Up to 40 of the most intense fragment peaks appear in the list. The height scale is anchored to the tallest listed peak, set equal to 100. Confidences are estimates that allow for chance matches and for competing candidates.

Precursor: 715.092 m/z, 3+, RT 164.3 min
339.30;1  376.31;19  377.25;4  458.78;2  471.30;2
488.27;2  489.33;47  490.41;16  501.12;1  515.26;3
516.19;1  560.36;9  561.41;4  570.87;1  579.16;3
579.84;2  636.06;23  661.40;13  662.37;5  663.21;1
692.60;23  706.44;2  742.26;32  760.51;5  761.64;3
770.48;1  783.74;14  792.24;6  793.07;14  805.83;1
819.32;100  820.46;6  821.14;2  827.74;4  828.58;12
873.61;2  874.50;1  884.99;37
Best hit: (+229.16)-MTDQNPIQILVTAIK(+229.16) 99%
Mods: a TMT 6/10/11-plex tag on the N-terminus and a TMT 6/10/11-plex tag on K15
Monoisotopic mass: 2142.2488 Da
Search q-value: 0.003
Source protein: 40S ribosomal protein S5-2 (PAPYR_2054, A0ABQ8UT22)
Protein positions: 92-106
Protein's organism: Paratrimastix pyriformis
Neutral mass: 2142.254 Da
Termini: one end was not made by the enzyme
Fragment ions: 376.31 -> y1, 377.25 -> y1 isotope, 489.33 -> y2, 490.41 -> y2 isotope, 515.26 -> b7++, 560.36 -> y3, 561.41 -> y3 isotope, 579.16 -> b8++, 636.06 -> b9++, 661.40 -> y4, 662.37 -> y4 isotope, 692.60 -> b10++, 742.26 -> b11++, 760.51 -> y5, 761.64 -> y5 isotope, 783.74 -> y12++ or b12-H2O++, 819.32 -> b5, 820.46 -> b5 isotope, 884.99 -> b14++

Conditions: Biological source: Paratrimastix pyriformis. The sample: material: cells; tmt channels: differential centrifugation subcellular fractions (LOPIT). Protease for the digest: trypsin. The peptide ions were fragmented by CID; the mass spectrometer was Orbitrap Fusion. MS2 resolution: low (0.5 m/z tolerance).